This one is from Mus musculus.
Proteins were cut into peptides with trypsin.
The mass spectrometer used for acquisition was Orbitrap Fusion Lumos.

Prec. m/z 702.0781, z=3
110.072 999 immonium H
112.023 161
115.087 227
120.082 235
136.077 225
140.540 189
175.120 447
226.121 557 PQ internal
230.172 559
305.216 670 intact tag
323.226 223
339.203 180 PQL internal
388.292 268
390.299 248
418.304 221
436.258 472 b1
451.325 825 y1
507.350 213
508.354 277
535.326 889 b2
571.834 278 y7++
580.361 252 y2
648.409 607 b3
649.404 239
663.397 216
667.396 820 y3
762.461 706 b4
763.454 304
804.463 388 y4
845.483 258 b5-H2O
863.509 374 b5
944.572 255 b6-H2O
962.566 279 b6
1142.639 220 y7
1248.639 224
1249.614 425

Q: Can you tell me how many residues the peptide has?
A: 13 residues in total.

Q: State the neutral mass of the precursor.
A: 2103.212 Da, where the mass equals 3 times (m/z − 1.00728).

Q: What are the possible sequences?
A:
- [TMTpro]-MVINTVPQLHSEK[TMTpro] - very high, 99%